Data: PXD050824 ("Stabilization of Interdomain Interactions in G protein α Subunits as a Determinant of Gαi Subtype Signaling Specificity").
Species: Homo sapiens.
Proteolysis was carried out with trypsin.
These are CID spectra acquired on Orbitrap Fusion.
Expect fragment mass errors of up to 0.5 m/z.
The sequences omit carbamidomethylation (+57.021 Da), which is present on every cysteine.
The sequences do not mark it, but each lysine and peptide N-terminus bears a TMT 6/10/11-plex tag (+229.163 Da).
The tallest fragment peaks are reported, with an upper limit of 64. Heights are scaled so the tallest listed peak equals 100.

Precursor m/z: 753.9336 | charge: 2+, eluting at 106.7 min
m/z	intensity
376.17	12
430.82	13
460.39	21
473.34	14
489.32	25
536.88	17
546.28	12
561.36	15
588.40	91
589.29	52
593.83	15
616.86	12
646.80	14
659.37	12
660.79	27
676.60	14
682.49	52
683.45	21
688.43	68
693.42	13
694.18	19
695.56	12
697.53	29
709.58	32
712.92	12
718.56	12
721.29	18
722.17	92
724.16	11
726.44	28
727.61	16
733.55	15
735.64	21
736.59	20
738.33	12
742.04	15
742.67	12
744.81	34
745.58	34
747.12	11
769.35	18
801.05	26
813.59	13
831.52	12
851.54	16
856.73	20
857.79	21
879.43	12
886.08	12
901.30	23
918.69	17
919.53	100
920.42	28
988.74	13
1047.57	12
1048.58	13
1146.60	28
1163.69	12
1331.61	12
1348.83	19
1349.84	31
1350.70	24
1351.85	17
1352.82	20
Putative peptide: MVESQDVKI
ID confidence: 99%
Could also be: none
PTMs: only the fixed ones; Error: -0.2 ppm; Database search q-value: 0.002; Taxon: Homo sapiens
Annotated peaks:
489.32: y2
561.36: a3
588.40: y3
688.43: b8^2+
744.81: parent-H2O^2+
831.52: y5
919.53: b6
920.42: b6 iso1
1047.57: y7
1146.60: y8